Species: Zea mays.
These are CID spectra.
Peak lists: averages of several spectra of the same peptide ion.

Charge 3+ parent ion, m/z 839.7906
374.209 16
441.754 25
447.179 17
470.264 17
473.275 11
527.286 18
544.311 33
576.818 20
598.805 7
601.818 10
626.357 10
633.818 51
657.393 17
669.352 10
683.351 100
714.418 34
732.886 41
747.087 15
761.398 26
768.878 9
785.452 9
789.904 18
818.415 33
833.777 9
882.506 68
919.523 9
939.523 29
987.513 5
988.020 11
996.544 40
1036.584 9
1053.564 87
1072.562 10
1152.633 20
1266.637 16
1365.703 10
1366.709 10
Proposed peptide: YDPAPARPVDLAVVGGGPAGLAVAQR
Confidence: 99%
Matched intensity: 94% | Bond coverage: 14 of 25 | Order not fixed by the main ion series: Y1-D2, P3-A4, P5-A12, A24-R26
Annotated peaks: 374.209: y3, 441.754: y9++, 447.179: b4, 470.264: y10++, 473.275: y4, 527.286: y12++, 544.311: y5, 576.818: y13++, 626.357: y14++, 633.818: b12++, 657.393: y6, 683.351: b13++, 714.418: y7, 732.886: b14++, 747.087: y24+++, 761.398: b15++, 785.452: y8, 789.904: b16++, 818.415: b17++, 833.777: precursor-H2O+++, 882.506: y9, 939.523: y10, 987.513: b21++, 988.020: b21++ isotope, 996.544: y11, 1053.564: y12, 1072.562: b23++, 1152.633: y13, 1266.637: b12, 1365.703: b13, 1366.709: b13 isotope